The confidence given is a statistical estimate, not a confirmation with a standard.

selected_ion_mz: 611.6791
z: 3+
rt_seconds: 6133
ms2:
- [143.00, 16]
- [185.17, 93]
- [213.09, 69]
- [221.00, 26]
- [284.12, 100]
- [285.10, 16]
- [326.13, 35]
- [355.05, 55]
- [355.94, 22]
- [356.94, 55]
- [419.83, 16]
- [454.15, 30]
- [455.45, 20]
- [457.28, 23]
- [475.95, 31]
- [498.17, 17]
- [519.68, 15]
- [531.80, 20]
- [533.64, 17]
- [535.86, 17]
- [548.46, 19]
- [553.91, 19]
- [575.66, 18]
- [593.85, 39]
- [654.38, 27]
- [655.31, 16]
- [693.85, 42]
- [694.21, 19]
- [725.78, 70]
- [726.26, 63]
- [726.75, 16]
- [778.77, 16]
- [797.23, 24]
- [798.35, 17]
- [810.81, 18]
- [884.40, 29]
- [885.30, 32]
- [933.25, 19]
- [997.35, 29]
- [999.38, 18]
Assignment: LVAVPLDKLSPATAYM[+15.9949]K
ID confidence: 98%
Runners-up: none in contention
Modified residues: oxidation on M16
Molecular formula: C84H141N19O24S
Matched intensity: 40%
Bond coverage: 7 of 16
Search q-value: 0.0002
Organism: Cupriavidus necator
Neutral mass: 1832.015 Da
Explained peaks:
  185.17 a2
  213.09 b2
  284.12 b3
  457.28 y3
  593.85 b12-18(2+)
  725.78 y13(2+)
  797.23 y7
  810.81 y15(2+)
  884.40 y8
  997.35 y9

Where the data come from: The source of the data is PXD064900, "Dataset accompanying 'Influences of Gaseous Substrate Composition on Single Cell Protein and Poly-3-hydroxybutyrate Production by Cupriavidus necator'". The analysed material came from Cupriavidus necator H16. Recorded for this sample: strain: H16 (ATCC 17699); material: cell pellet; medium: defined minimal medium DSM 55 modified. Proteolysis was carried out with trypsin. The peptides were measured on Orbitrap Fusion Lumos. The fragment scans are low resolution (about ±0.5 m/z).